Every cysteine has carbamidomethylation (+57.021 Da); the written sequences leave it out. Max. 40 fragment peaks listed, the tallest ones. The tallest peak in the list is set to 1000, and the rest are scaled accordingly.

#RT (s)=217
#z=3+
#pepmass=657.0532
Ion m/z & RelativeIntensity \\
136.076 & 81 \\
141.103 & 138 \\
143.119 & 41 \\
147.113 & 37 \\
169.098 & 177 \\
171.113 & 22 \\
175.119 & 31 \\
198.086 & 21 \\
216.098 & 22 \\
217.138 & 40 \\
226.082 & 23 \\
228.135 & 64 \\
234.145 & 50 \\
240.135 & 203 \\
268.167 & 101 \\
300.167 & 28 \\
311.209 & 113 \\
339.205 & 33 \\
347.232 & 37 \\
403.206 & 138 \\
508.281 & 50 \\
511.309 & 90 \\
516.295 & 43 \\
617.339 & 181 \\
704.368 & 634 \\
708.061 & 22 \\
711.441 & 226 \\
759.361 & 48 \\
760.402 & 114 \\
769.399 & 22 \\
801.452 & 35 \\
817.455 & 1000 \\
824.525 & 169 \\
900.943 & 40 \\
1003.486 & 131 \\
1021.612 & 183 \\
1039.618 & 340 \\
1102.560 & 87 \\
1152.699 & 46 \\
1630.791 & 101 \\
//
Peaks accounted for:
- 175.119: y1
- 403.206: y3
- 516.295: y4
- 617.339: y5
- 704.368: y6
- 817.455: y7
- 711.441: b6
- 824.525: b7
- 1039.618: b9
- 1152.699: b10
- 300.167: y5-H2O 2+
- 339.205: b3-NH3
- 1021.612: b9-H2O
- 511.309: b9-H2O 2+
- 198.086: internal NT-H2O
- 216.098: internal NT
- 228.135: internal LN
ID: KLNEIILNTILSTLNNR
ID confidence: confident
Also possible: none
Modifications: none
Chemical formula: C86H153N25O27
Calculated monoisotopic mass: 1968.1368 Da
Mass error: +0.5 ppm
Matched intensity: 66%
Bonds covered: 9 of 16
From protein: Ferrochelatase (hemH, A0A4Y4SKQ3)

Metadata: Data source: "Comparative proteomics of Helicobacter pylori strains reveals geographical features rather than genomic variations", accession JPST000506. Conditions of this sample: organism: Helicobacter pylori. Proteolysis: trypsin.